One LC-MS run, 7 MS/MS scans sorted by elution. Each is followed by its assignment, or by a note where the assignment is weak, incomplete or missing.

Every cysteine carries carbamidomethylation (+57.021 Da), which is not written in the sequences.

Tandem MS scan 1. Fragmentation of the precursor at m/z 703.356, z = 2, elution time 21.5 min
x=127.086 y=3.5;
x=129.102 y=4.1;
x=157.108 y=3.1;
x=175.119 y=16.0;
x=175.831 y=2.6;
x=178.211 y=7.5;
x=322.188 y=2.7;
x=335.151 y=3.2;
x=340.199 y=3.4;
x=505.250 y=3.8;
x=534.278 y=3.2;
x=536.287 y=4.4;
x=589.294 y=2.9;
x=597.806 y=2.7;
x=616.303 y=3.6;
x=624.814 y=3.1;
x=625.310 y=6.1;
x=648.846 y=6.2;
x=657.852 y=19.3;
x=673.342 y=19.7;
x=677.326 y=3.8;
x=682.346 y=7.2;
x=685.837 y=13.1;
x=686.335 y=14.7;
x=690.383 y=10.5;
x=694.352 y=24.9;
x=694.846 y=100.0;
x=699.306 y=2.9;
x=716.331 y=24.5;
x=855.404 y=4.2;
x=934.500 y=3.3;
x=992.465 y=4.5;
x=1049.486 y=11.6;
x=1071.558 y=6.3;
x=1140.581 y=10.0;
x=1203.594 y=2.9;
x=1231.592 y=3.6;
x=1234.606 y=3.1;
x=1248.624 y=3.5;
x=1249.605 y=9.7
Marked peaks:
mz,ion
175.119,y1
335.151,y2
716.331,y5
505.250,y7++
597.806,y9++
340.199,b4
534.278,b6
690.383,b7
934.500,b9
1071.558,b10
536.287,b10++
1231.592,b11
616.303,b11++
157.108,y1-H2O
699.306,y5-NH3
855.404,y6-NH3
992.465,y7-NH3
1049.486,y8-NH3
589.294,y9-NH3++
1234.606,y10-NH3
322.188,b4-H2O
673.342,b7-NH3
127.086,a2
1203.594,a11
694.352,p-H2O++
694.846,p-NH3++
Peptide candidates:
* GPGKGHRPFHCR | 99%
Modifications: only the fixed ones

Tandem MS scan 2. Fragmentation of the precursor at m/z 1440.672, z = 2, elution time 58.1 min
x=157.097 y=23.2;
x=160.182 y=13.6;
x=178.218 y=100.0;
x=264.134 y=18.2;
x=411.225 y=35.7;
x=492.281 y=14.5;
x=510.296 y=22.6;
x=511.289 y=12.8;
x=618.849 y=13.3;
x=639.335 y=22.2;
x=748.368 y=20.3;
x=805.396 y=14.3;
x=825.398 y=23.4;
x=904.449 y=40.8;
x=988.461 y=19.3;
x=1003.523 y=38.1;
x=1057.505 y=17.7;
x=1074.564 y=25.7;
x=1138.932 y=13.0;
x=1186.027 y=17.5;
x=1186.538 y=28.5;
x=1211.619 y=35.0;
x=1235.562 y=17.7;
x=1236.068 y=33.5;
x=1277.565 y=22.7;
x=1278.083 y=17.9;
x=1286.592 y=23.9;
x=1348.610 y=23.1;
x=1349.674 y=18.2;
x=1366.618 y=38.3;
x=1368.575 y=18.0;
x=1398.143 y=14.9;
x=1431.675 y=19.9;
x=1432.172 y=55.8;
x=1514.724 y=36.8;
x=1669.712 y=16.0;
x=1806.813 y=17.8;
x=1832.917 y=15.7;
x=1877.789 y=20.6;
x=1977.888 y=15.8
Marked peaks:
mz,ion
411.225,y3
510.296,y4
639.335,y5
825.398,y7
988.461,y8
1366.618,y11
1669.712,y14
1806.813,y15
1877.789,y16
1348.610,y24++
748.368,b7
805.396,b8
904.449,b9
1003.523,b10
1074.564,b11
1211.619,b12
1514.724,b15
1186.027,b22++
1235.562,b23++
492.281,y4-H2O
264.134,b3-H2O
1277.565,b24-NH3++
157.097,a2
1431.675,p-H2O++
1432.172,p-NH3++
1186.538,b22++ iso1
1236.068,b23++ iso1
Peptide candidates:
* SPPEISHGVVAHTSDSYQYGEEVTYK | 99%
Modifications: none

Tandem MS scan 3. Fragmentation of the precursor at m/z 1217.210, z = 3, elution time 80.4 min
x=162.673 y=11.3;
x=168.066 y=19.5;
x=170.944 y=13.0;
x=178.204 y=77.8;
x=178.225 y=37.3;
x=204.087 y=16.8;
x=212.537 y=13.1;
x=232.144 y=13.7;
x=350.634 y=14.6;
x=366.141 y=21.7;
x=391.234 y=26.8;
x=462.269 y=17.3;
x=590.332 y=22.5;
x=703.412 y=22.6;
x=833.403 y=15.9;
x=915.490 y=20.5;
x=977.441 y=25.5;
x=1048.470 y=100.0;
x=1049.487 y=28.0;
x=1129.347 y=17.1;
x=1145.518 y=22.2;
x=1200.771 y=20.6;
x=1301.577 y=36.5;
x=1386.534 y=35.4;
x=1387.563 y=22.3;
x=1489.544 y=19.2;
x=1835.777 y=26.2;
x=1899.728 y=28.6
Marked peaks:
mz,ion
1386.534,y12
1899.728,y17
1301.577,y24++
977.441,b10
1048.470,b11
1145.518,b12
391.234,internal PPPV
462.269,internal PPPVA
590.332,internal PPPVAQ
Peptide candidates:
* KCSGTEGSVAAPPPVAQLPDAETPSEEDCM(ox)FGNGK | 60%

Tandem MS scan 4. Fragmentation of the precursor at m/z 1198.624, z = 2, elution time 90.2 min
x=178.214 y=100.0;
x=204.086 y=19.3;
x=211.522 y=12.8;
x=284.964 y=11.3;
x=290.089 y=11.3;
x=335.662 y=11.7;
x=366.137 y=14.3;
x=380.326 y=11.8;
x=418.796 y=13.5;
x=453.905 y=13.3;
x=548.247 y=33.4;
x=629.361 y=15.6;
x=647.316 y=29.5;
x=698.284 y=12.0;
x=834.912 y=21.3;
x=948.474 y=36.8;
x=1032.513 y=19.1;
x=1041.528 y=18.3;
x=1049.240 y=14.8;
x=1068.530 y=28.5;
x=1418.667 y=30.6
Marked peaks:
mz,ion
629.361,y6
548.247,b4
647.316,b5
1418.667,b12
834.912,b14++
948.474,b16++
1041.528,b18++
1032.513,b18-H2O++
1068.530,b19-NH3++
Peptide candidates:
* FREDVPFQGVQDLHVQVSAPK | 90%
Modifications: none; From protein: Complement C3 (LOC714514, A0A5F7ZKP5)

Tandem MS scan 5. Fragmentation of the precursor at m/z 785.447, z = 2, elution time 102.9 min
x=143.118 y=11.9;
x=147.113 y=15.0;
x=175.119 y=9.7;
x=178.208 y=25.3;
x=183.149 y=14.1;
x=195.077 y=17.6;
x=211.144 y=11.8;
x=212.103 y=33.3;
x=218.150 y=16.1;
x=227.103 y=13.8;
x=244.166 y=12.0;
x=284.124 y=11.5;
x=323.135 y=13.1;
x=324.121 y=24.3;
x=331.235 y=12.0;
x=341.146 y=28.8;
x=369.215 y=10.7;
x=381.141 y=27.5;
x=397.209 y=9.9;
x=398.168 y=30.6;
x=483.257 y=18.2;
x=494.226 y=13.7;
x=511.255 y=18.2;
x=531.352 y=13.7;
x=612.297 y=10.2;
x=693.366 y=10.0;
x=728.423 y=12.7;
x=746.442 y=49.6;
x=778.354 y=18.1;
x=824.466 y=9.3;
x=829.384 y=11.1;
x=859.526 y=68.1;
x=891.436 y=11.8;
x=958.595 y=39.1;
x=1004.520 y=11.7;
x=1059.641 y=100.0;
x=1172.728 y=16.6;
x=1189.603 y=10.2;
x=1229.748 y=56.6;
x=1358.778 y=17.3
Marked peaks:
mz,ion
147.113,y1
218.150,y2
331.235,y3
531.352,y5
746.442,y7
859.526,y8
958.595,y9
1059.641,y10
1172.728,y11
1229.748,y12
728.423,y14++
212.103,b2
341.146,b3
398.168,b4
511.255,b5
612.297,b6
195.077,b2-NH3
323.135,b3-H2O
324.121,b3-NH3
381.141,b4-NH3
494.226,b5-NH3
483.257,a5
227.103,internal PE
284.124,internal PEG
397.209,internal PEGI
Peptide candidates:
* NPEGITVISQSLIAK | 99%
Modifications: none; From protein: Complement C3 (LOC714514, A0A5F7ZKP5)

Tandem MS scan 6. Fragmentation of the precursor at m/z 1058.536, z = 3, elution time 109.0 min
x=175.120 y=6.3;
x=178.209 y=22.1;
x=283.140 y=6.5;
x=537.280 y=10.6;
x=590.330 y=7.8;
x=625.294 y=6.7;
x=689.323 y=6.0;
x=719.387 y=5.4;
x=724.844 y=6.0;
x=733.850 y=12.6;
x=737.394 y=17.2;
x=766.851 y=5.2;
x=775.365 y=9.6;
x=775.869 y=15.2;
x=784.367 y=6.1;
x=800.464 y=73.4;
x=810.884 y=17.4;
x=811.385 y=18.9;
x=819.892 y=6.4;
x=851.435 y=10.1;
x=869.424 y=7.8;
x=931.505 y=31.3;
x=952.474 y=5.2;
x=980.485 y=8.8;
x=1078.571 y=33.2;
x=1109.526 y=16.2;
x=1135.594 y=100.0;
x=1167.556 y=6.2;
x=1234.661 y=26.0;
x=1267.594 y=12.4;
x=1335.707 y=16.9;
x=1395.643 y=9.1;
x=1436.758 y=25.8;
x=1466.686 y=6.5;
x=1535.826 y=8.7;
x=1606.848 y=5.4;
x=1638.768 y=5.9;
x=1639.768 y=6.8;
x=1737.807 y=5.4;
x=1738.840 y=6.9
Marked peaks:
mz,ion
175.120,y1
590.330,y5
800.464,y7
931.505,y8
1078.571,y9
1135.594,y10
1234.661,y11
1335.707,y12
1436.758,y13
1535.826,y14
1606.848,y15
537.280,b5
737.394,b7
851.435,b8
980.485,b9
1109.526,b10
1267.594,b12
1395.643,b13
1466.686,b14
733.850,b14++
784.367,b15++
1638.768,b16
819.892,b16++
869.424,b17++
719.387,b7-H2O
625.294,b12-H2O++
689.323,b13-H2O++
724.844,b14-H2O++
775.365,b15-H2O++
775.869,b15-NH3++
810.884,b16-H2O++
811.385,b16-NH3++
1639.768,b16 iso1
Peptide candidates:
* HQGTITVNEEGTQATAVTTVGFMPLSTQVR | 99%
Modifications: none; From protein: Heparin cofactor 2 (SERPIND1, F6XIG8)

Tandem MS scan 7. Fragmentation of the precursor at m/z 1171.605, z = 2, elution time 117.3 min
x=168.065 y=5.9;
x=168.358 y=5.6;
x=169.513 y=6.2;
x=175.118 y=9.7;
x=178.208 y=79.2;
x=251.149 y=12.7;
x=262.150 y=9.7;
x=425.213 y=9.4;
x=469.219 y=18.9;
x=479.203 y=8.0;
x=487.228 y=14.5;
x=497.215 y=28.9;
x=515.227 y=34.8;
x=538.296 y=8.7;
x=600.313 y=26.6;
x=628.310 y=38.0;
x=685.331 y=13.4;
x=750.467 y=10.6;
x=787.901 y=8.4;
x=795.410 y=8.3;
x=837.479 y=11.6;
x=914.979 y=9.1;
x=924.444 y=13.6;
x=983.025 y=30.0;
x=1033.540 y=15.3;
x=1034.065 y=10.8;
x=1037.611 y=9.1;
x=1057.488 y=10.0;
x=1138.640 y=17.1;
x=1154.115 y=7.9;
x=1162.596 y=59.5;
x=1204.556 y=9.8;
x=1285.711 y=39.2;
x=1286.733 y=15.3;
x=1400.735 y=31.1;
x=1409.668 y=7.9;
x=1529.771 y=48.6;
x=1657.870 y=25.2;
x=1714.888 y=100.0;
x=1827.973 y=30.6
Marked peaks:
mz,ion
175.118,y1
262.150,y2
425.213,y3
538.296,y4
837.479,y7
1037.611,y9
1138.640,y10
1285.711,y11
1400.735,y12
1529.771,y13
1657.870,y14
1714.888,y15
1827.973,y16
983.025,y17++
1033.540,y18++
515.227,b4
628.310,b5
685.331,b6
1057.488,b9
1204.556,b10
497.215,b4-H2O
795.410,b7-H2O
924.444,b8-H2O
487.228,a4
600.313,a5
1162.596,p-H2O++
251.149,internal HL
Peptide candidates:
* EFTHLGKEDFTSLSLVLYSR | 99%
Modifications: none; From protein: Vitamin D-binding protein (GC, F6WR51)

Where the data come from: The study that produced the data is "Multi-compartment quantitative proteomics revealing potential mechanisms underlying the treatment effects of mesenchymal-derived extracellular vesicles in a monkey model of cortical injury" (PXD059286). Biological source: Macaca mulatta. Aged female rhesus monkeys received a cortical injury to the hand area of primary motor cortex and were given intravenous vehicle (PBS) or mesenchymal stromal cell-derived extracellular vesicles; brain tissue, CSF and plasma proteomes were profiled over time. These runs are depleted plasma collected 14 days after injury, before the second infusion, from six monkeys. The digesting enzyme was trypsin. For these measurements the instrument was Orbitrap Fusion Lumos and fragmentation was done by HCD.